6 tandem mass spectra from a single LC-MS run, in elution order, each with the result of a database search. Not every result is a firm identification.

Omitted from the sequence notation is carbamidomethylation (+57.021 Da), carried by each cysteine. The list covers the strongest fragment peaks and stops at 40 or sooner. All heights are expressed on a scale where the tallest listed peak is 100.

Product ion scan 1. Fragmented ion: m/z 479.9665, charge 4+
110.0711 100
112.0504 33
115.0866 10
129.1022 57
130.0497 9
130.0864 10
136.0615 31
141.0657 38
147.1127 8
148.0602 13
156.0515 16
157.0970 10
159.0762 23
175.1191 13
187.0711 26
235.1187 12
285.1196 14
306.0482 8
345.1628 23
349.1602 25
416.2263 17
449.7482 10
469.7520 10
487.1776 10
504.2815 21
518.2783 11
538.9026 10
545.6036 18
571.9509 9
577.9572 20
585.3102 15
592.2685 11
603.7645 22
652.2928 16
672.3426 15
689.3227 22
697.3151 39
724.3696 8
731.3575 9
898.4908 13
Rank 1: VGEQEAPHEGGHPGSDSAR
Reliability: 0.90
Formula: C77H117N27O31; Theoretical neutral mass: 1915.8409 Da; Share of listed intensity explained: 38%; Species: Homo sapiens
Peak assignments: 175.1191 = y1, 592.2685 = y6, 689.3227 = y7, 345.1628 = y7++, 603.7645 = y12++, 652.2928 = y13++, 157.0970 = b2, 129.1022 = a2, 349.1602 = internal GGHP, 110.0711 = imm H

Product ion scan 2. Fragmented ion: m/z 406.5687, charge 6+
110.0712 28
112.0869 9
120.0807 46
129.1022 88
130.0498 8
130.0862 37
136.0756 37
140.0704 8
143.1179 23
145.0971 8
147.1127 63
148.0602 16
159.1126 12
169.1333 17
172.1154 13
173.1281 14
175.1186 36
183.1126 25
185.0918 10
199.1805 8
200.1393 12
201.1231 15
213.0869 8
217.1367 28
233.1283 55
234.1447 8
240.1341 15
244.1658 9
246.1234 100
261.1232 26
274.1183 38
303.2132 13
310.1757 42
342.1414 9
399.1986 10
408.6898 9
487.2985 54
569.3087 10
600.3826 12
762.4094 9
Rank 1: none found

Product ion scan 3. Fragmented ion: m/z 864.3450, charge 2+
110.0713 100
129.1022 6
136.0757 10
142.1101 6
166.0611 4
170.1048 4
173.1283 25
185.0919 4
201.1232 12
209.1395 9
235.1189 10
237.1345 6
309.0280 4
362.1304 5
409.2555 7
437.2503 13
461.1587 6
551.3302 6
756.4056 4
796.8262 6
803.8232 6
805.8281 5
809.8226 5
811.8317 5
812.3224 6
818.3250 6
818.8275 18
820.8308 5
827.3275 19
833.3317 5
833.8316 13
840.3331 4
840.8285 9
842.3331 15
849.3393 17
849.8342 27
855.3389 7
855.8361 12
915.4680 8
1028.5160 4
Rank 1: unassigned

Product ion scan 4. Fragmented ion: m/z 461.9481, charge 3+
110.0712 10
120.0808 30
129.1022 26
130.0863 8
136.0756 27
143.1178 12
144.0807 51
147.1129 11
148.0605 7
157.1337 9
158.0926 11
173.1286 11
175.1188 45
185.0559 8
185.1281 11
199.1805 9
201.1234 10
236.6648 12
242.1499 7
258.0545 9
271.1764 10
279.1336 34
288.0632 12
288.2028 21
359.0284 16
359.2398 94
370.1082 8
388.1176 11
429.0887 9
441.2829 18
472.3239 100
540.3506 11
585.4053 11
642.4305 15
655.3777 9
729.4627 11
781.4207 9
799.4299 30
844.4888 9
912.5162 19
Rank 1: KLQAVDSGLIALR
Reliability: 0.99
Formula: C61H110N18O18; Theoretical neutral mass: 1382.8245 Da; Share of listed intensity explained: 59%; Species: Homo sapiens
Peak assignments: 175.1188 = y1, 288.2028 = y2, 359.2398 = y3, 472.3239 = y4, 236.6648 = y4++, 585.4053 = y5, 642.4305 = y6, 729.4627 = y7, 844.4888 = y8, 441.2829 = b4, 540.3506 = b5, 655.3777 = b6, 799.4299 = b8, 912.5162 = b9, 158.0926 = y1-NH3, 271.1764 = y2-NH3, 781.4207 = b8-H2O, 157.1337 = internal IA-CO, 185.1281 = internal IA, 242.1499 = internal LQ

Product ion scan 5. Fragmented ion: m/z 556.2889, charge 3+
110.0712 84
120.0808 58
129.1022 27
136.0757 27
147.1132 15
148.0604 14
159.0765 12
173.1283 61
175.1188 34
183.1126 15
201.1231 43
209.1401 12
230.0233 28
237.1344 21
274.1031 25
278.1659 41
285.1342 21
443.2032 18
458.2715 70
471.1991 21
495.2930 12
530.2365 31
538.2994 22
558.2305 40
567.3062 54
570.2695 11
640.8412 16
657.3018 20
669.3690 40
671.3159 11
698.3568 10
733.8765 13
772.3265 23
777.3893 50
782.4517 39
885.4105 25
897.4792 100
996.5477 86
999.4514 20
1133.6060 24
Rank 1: ISADFHVDLNPPSVR
Reliability: 0.99
Formula: C74H115N21O23; Theoretical neutral mass: 1665.8475 Da; Share of listed intensity explained: 78%; Species: Homo sapiens
Peak assignments: 175.1188 = y1, 458.2715 = y4, 278.1659 = y5++, 669.3690 = y6, 782.4517 = y7, 897.4792 = y8, 996.5477 = y9, 1133.6060 = y10, 567.3062 = y10++, 640.8412 = y11++, 698.3568 = y12++, 733.8765 = y13++, 777.3893 = y14++, 201.1231 = b2, 671.3159 = b6, 885.4105 = b8, 538.2994 = y5-NH3, 183.1126 = b2-H2O, 173.1283 = a2, 159.0765 = internal SA, 209.1401 = internal HV-CO, 237.1344 = internal HV, 274.1031 = internal SAD, 285.1342 = internal FH, 471.1991 = internal ADFH, 110.0712 = imm H, 120.0808 = imm F

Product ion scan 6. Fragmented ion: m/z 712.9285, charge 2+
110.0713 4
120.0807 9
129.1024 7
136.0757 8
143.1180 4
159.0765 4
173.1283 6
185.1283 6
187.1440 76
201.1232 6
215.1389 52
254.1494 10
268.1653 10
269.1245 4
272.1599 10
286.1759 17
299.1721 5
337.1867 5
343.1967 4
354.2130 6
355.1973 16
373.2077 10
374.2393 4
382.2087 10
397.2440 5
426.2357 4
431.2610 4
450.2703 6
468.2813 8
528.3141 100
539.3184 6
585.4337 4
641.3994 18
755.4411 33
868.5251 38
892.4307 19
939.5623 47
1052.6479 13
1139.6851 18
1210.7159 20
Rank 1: TLASLALNLPGGGLK
Reliability: 0.99
Formula: C64H113N17O19; Theoretical neutral mass: 1423.8399 Da; Share of listed intensity explained: 88%; Species: Homo sapiens
Peak assignments: 374.2393 = y4, 431.2610 = y5, 528.3141 = y6, 641.3994 = y7, 755.4411 = y8, 868.5251 = y9, 939.5623 = y10, 1052.6479 = y11, 1139.6851 = y12, 1210.7159 = y13, 215.1389 = b2, 286.1759 = b3, 373.2077 = b4, 129.1024 = y1-H2O, 268.1653 = b3-H2O, 355.1973 = b4-H2O, 468.2813 = b5-H2O, 539.3184 = b6-H2O, 187.1440 = a2, 159.0765 = internal AS, 173.1283 = internal SL-CO, 185.1283 = internal LA, 201.1232 = internal SL, 254.1494 = internal LAS-H2O, 269.1245 = internal PGGG, 272.1599 = internal LAS, 299.1721 = internal ALN, 343.1967 = internal ASLA, 382.2087 = internal NLPG

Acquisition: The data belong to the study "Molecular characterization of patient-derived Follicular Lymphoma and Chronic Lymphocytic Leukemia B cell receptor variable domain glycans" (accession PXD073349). In terms of species, the sample is from Homo sapiens. Gel bands reduced (DTT), alkylated (iodoacetamide), in-gel trypsin digestion, optionally followed by endo Glu-C; C18 nanoHPLC (50 cm) coupled to Orbitrap Exploris 480, DDA Top20 HCD with HexNAc oxonium (204.087) triggered stepped-energy MS2. Sample conditions: material: B cell receptor immunoglobulin (gel band); isotype: IgM. The proteins had been digested by trypsin. The instrument used was Orbitrap Exploris 480.